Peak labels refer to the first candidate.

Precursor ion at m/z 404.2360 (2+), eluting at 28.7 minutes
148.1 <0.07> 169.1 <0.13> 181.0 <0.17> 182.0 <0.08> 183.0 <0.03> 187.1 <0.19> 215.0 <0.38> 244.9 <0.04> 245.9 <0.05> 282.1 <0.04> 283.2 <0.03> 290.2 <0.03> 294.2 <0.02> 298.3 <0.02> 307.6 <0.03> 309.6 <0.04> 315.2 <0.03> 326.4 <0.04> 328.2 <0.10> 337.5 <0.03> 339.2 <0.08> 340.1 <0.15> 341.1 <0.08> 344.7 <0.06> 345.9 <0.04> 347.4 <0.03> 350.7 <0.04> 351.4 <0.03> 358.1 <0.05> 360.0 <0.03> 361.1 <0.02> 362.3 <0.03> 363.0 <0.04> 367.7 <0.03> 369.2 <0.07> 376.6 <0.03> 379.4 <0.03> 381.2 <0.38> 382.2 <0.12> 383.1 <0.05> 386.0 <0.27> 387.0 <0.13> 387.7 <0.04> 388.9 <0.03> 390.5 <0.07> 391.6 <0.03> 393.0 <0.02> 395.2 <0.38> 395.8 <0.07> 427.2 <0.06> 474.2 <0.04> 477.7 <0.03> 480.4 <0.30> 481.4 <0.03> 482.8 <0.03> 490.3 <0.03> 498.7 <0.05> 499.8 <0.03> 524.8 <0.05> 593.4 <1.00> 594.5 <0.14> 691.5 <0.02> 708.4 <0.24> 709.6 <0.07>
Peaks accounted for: 294.2 (y2 +FK), 381.2 (y3 +S), 480.4 (y4 +V), 593.4 (y5 +L), 708.4 (y6 +D), 215.0 (b2 +VD), 328.2 (b3 +L), 427.2 (b4 +V), 187.1 (a2), 395.2 (parent-18^2), 382.2 (y3 isotope), 481.4 (y4 isotope), 594.5 (y5 isotope), 709.6 (y6 isotope)
Potential peptides:
1) VDLVSFK: 98%
Elemental formula: C38H62N8O11 | Error: +4.5 ppm | Bond coverage: 5 of 6 | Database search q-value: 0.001 | Taxon: Trypanosoma brucei

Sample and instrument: The sample was sourced from Trypanosoma brucei. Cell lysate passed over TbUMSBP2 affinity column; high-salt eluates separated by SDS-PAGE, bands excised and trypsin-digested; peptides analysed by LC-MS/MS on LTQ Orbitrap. Sample conditions: material: cell lysate; treatment: affinity pull-down with TbUMSBP2 bait; extract: high-salt eluate, SDS-PAGE gel band, tryptic digest. Proteolytic enzyme: trypsin. Fragmentation by CID; spectra measured on LTQ Orbitrap. The fragment scans are low resolution (about ±0.5 m/z).